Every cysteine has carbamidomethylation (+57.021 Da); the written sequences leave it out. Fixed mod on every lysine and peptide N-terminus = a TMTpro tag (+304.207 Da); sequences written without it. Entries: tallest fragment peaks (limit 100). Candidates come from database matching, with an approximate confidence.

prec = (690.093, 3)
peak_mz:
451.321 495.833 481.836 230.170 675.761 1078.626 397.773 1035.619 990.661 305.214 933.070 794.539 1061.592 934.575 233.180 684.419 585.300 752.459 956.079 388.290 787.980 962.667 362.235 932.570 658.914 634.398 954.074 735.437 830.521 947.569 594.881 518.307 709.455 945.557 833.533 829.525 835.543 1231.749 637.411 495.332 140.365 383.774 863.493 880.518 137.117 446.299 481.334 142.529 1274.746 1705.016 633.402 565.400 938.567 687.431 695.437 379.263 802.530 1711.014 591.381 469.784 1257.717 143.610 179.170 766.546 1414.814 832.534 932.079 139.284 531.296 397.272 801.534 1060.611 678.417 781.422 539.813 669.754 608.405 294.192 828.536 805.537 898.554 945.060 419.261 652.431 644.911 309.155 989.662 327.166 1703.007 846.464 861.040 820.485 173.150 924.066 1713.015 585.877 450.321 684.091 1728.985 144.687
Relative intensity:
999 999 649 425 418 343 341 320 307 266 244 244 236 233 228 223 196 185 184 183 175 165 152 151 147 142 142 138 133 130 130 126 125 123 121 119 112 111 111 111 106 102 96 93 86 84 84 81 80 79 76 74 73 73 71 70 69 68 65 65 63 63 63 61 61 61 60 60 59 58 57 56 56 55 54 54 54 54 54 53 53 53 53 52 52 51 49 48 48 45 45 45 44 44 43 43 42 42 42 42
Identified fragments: 451.321 y1 +K; 608.405 y2 +R[+0.9840]; 695.437 y3 +S; 752.459 y4 +G; 880.518 y5 +Q; 1078.626 y7 +PT; 539.813 y7^2; 1274.746 y9 +PV; 362.235 b1 +G; 794.539 b2 +K; 397.773 b2^2; 446.299 b3^2 +P; 990.661 b4 +V; 495.833 b4^2; 594.881 b6^2 +PT; 658.914 b7^2 +Q; 687.431 b8^2 +G; 591.381 y2-NH3; 678.417 y3-NH3; 735.437 y4-NH3; 863.493 y5-NH3; 1060.611 y7-H2O; 1061.592 y7-NH3; 531.296 y7-NH3^2; 1257.717 y9-NH3; 585.877 b6-H2O^2; 766.546 a2; 962.667 a4; 684.091 precursor-H2O^3; 684.419 precursor-NH3^3; 309.155 PTQ-H2O internal; 327.166 PTQ internal; 305.214 intact tag
Suggested sequence: GKPVPTQGSR[+0.9840]K
Probability: 90%
Modified residues: citrullination on R10; Theoretical neutral mass: 2067.2622 Da; Share of listed intensity explained: 44%; Source protein: 2',3'-cyclic-nucleotide 3'-phosphodiesterase (CNP, P09543); Neutral mass: 2067.257 Da; Order not shown by the fragments: P5-T6

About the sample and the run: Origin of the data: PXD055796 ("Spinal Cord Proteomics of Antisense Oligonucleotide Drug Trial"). Biological source: Homo sapiens. Experimental condition: run type: fraction series; material: spinal cord tissue; extract: high-pH reversed-phase peptide fraction; fraction: 24. The sample was digested using trypsin. Setup: Orbitrap Astral, HCD.